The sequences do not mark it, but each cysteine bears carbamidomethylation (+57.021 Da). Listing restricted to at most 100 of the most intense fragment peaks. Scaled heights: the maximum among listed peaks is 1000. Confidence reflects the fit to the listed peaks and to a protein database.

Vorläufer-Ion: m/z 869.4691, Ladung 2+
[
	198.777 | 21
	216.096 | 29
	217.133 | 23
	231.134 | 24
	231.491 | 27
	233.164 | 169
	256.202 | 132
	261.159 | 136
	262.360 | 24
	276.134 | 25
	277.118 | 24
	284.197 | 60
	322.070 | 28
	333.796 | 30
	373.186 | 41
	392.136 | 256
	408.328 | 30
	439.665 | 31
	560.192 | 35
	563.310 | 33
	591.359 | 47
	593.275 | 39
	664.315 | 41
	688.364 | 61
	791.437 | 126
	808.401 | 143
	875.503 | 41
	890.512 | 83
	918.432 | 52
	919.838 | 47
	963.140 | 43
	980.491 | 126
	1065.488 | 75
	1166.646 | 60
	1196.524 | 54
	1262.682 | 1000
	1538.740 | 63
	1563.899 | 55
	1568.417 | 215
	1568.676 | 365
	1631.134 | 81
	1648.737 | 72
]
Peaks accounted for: y5 591.36; y7 791.44; y8 890.51; y11 1262.68; b2 261.16; a2 233.16; internal QPF 373.19
Interpretation: FLSQPFQVAEVFIGR
Certainty: very likely
Competing matches: n/a
Modified residues: none
Elemental formula: C83H124N20O21
Calculated mass: 1736.9250 Da
Intensity explained: 39%
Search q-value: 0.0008
Measured neutral mass: 1736.924 Da
Residues whose order the peaks leave open: F1-L2, S3-Q4, P5-Q7, A9-E10, V11-R15

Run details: Derived from Schistosoma mansoni. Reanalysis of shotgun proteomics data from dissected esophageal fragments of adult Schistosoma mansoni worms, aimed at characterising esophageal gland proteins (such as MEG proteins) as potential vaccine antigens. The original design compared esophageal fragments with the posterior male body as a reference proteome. Conditions of this sample: material: esophageal fragment of adult worm; time: adult, 45 days after mouse infection. Protease: trypsin. Instrument for these spectra: Q Exactive HF.